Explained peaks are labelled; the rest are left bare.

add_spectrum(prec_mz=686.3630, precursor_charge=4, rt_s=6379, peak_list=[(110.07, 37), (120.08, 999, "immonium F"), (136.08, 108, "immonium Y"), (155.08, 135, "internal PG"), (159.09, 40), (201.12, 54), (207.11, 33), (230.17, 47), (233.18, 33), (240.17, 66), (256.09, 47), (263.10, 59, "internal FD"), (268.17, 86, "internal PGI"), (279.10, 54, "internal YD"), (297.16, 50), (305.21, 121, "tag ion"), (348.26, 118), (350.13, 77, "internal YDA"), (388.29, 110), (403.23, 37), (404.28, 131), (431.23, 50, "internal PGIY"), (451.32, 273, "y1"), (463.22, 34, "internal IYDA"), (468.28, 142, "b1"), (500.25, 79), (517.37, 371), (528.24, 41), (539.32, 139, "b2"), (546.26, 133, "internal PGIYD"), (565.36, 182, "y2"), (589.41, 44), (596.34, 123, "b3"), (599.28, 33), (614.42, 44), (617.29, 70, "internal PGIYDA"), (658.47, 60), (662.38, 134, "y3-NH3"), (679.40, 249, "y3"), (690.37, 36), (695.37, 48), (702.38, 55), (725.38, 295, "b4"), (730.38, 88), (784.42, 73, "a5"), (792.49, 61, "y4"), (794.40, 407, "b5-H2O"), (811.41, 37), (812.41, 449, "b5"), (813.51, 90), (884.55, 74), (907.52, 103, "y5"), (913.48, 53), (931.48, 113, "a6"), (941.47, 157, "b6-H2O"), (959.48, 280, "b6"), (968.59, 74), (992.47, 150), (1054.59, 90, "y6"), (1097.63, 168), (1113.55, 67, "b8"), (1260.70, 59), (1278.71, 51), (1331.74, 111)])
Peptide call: (+304.21)-YAGESFPGIYDALFDINNK(+304.21)
Estimated confidence: 0.99
Other candidates: none found
Formula: C115[13C]14H190N24[15N]4O37; Source protein: Glutamate carboxypeptidase 2 (Folh1, P70627); Protein positions: 702-720; Taxon: Rattus norvegicus; Measured neutral mass: 2741.423 Da; Stretches of unproven order: P7-G8, I9-L13

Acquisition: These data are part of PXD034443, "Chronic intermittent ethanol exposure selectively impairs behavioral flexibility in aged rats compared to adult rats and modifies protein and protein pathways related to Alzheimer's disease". The analysed material came from Rattus norvegicus. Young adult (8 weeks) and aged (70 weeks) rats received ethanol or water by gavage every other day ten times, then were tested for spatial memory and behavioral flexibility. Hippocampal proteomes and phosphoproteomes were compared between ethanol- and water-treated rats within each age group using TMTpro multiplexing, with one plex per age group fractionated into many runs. Recorded for this sample: material: hippocampus; time: young adult (8 weeks old at start); tmt mix: ethanol gavage and water gavage rats; fraction: 7. The peptides come from proteins digested with trypsin. Instrument = Q Exactive HF.